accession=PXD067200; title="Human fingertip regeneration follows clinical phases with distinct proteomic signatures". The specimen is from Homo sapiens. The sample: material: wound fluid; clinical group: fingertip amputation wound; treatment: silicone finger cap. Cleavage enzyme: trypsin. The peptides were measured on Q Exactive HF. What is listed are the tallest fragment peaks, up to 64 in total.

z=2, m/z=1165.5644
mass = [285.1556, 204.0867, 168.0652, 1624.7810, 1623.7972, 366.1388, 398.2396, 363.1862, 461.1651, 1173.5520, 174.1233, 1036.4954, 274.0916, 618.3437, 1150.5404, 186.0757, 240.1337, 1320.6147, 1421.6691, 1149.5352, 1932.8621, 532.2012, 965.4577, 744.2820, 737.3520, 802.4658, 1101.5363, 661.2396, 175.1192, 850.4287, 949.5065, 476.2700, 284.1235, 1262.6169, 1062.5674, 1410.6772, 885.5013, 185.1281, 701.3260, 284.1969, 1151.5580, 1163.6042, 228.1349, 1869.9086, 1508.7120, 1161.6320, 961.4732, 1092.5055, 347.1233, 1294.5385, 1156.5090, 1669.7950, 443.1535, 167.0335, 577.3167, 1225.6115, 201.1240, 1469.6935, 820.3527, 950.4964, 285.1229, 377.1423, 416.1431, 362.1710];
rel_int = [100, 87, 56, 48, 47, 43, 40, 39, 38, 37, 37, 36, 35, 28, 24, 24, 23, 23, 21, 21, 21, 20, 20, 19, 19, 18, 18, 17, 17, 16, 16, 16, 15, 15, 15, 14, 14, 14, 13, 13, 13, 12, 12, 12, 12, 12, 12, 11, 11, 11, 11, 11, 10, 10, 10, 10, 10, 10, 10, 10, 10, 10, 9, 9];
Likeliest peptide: [+57.0215]-VQLSNDFDEYIM[+15.9949]AIEQTIK 0.40
Marked peaks:
285.1556 b2
398.2396 b3
618.3437 y5
1932.8621 y16
802.4658 y7
949.5065 y8
1062.5674 y9
885.5013 y8-64
1469.6935 y12